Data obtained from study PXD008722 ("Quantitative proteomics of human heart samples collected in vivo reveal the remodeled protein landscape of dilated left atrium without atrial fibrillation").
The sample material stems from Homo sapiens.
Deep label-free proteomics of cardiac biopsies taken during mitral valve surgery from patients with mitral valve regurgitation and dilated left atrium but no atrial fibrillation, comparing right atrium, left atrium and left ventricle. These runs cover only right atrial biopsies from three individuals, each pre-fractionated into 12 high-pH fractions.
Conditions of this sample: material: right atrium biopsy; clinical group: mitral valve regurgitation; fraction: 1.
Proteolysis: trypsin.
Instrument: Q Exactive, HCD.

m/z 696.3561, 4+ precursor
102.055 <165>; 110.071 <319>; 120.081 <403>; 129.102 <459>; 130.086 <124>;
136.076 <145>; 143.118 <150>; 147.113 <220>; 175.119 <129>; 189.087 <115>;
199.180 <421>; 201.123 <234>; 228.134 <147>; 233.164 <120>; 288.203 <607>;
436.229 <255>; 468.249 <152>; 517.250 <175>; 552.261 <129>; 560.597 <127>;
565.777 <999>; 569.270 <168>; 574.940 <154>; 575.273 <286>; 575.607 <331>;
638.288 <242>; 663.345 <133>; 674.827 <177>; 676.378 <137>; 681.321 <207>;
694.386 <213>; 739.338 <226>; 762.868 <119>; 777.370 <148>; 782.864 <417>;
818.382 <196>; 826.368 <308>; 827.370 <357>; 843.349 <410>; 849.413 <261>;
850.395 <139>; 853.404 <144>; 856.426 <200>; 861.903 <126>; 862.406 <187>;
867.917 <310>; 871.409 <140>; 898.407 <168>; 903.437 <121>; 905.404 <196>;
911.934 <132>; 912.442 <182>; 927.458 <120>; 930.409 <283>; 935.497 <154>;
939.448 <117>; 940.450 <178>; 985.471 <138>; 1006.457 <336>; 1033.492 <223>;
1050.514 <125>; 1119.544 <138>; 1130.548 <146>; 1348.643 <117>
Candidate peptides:
#1 DLKHSLPSGLGLSETQITSHGFDNTK (0.90)
Matched intensity: 36%
Cleavages seen: 12 of 25
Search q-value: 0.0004
Taxon: Homo sapiens
Measured neutral mass: 2781.395 Da
Assigned peaks:
102.055 <165> imm. E; 110.071 <319> imm. H; 120.081 <403> imm. F; 129.102 <459> y1-18; 130.086 <124> y1-17;
136.076 <145> unassigned; 143.118 <150> unassigned; 147.113 <220> y1; 175.119 <129> unassigned; 189.087 <115> unassigned;
199.180 <421> unassigned; 201.123 <234> a2; 228.134 <147> internal GLG; 233.164 <120> unassigned; 288.203 <607> unassigned;
436.229 <255> unassigned; 468.249 <152> b9^2; 517.250 <175> unassigned; 552.261 <129> unassigned; 560.597 <127> unassigned;
565.777 <999> unassigned; 569.270 <168> unassigned; 574.940 <154> unassigned; 575.273 <286> unassigned; 575.607 <331> unassigned;
638.288 <242> unassigned; 663.345 <133> unassigned; 674.827 <177> y12^2; 676.378 <137> b6-18; 681.321 <207> y6;
694.386 <213> b6; 739.338 <226> y13^2; 762.868 <119> unassigned; 777.370 <148> unassigned; 782.864 <417> y14^2;
818.382 <196> y7; 826.368 <308> unassigned; 827.370 <357> unassigned; 843.349 <410> unassigned; 849.413 <261> unassigned;
850.395 <139> unassigned; 853.404 <144> unassigned; 856.426 <200> unassigned; 861.903 <126> unassigned; 862.406 <187> unassigned;
867.917 <310> y16^2; 871.409 <140> unassigned; 898.407 <168> unassigned; 903.437 <121> unassigned; 905.404 <196> y8;
911.934 <132> unassigned; 912.442 <182> unassigned; 927.458 <120> unassigned; 930.409 <283> unassigned; 935.497 <154> b9;
939.448 <117> unassigned; 940.450 <178> unassigned; 985.471 <138> unassigned; 1006.457 <336> y9; 1033.492 <223> unassigned;
1050.514 <125> unassigned; 1119.544 <138> y10; 1130.548 <146> unassigned; 1348.643 <117> y12